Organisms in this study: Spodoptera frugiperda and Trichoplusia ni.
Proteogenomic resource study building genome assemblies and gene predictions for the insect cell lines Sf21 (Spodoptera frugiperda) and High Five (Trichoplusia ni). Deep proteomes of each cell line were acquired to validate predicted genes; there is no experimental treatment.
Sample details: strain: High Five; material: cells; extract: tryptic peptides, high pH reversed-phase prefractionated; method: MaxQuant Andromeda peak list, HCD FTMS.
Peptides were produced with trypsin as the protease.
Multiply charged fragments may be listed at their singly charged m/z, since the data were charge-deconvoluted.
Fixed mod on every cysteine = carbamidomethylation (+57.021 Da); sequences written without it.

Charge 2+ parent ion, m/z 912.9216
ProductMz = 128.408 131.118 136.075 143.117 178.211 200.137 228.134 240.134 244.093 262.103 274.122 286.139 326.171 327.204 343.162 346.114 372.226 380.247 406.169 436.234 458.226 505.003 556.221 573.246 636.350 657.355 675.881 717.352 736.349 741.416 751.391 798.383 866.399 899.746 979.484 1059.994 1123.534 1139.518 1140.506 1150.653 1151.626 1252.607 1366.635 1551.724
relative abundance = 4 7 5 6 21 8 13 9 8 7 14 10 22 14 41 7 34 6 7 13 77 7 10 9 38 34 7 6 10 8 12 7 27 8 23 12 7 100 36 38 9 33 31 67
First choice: ICGQNICLDDSIFNR (0.99)
Modifications: only the fixed ones
Chemical formula: C75H121N23O26S2
Error: -0.4 ppm
Intensity explained: 43%
Taxon: Trichoplusia ni
Measured neutral mass: 1823.829 Da
Fragment ions: y9 at 1139.518, y13 at 1551.724, y5 at 636.350, y10 at 1252.607, y11 at 1366.635, y7 at 866.399, y8 at 979.484, b2 at 274.122, y3 at 436.234, int(NI) at 228.134, b5-17 at 556.221, b5 at 573.246